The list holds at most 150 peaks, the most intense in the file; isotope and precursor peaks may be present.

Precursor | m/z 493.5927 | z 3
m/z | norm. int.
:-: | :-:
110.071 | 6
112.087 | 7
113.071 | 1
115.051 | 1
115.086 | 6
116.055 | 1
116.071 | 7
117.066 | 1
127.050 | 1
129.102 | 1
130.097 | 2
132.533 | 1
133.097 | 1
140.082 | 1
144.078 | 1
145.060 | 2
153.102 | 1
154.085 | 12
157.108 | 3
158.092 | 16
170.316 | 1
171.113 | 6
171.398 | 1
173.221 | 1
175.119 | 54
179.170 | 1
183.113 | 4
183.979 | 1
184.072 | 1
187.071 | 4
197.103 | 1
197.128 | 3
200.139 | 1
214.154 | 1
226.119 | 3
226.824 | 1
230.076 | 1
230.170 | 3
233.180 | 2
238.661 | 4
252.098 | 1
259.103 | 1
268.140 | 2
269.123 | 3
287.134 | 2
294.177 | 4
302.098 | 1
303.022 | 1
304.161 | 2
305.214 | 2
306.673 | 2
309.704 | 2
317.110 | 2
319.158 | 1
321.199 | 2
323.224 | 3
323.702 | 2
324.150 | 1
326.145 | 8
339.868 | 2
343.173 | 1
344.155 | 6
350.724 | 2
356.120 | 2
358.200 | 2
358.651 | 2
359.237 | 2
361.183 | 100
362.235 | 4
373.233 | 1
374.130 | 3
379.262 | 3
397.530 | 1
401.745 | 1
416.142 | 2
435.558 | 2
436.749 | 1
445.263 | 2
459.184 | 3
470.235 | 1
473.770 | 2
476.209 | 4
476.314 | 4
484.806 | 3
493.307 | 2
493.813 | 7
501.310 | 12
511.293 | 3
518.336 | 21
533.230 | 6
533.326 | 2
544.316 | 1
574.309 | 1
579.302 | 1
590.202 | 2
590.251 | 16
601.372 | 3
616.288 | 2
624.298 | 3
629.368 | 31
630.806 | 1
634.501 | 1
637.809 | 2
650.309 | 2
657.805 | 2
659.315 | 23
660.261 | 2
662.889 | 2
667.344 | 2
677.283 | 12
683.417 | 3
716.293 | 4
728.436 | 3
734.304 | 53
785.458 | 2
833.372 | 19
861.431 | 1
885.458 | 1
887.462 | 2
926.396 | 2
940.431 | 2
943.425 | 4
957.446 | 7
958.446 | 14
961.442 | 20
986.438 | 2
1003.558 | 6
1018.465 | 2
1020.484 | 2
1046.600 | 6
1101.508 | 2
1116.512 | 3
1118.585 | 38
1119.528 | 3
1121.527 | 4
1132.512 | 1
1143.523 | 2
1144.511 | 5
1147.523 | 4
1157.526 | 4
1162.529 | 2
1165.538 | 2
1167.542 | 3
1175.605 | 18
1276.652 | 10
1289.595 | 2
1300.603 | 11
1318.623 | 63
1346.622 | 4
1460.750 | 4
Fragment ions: y1 at 175.119 | y2 at 304.161 | y3 at 361.183 | y4 at 476.209 | y5 at 533.230 | y6 at 590.251 | y7 at 677.283 | y8 at 734.304 | y9 at 833.372 | b1 at 362.235 | b2 at 518.336 | b3++ at 323.702 | b4++ at 373.233 | b5++ at 401.745 | b6++ at 445.263 | b7++ at 473.770 | b8 at 1003.558 | b9 at 1118.585 | b10 at 1175.605 | y1-H2O at 157.108 | y1-NH3 at 158.092 | y2-NH3 at 287.134 | y3-H2O at 343.173 | y3-NH3 at 344.155 | y4-NH3 at 459.184 | y7-NH3 at 660.261 | y8-H2O at 716.293 | y8-H2O++ at 358.651 | y10-H2O at 943.425 | b2-NH3 at 501.310 | b3-NH3 at 629.368 | b4-NH3 at 728.436 | b5-NH3 at 785.458 | b6-NH3++ at 436.749 | b10-H2O++ at 579.302 | int(GG) at 115.051 | int(GS-CO) at 117.066 | int(GS-H2O) at 127.050 | int(GS) at 145.060 | int(GE) at 187.071 | int(GGD) at 230.076 | int(GSGG) at 259.103 | int(DGE) at 302.098 | int(SGGD) at 317.110 | R-NH3 immonium at 112.087 | intact tag at 305.214
Top candidate: [+304.2071]-GRQVGSGGDGER - 0.99
Modifications: a TMTpro tag on the N-terminus | Theoretical neutral mass: 1477.7558 Da | Cleavages seen: 11 of 11 | From protein: Acyl-CoA-binding domain-containing protein 5 (Acbd5, Q5XG73) | Species: Mus musculus | Order not shown by the fragments: none

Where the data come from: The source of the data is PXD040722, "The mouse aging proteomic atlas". In terms of species, the sample is from Mus musculus. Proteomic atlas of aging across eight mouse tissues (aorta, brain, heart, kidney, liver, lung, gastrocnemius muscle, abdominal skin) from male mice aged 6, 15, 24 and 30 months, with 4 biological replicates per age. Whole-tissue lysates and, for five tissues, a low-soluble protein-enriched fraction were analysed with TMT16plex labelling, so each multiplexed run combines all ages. Experimental condition: strain: C57BL/6J; genotype: wild type; mixed in run: ages 6, 15, 24 and 30 months. Proteins were proteolysed with trypsin. Mass spectrometer: Orbitrap Fusion Lumos.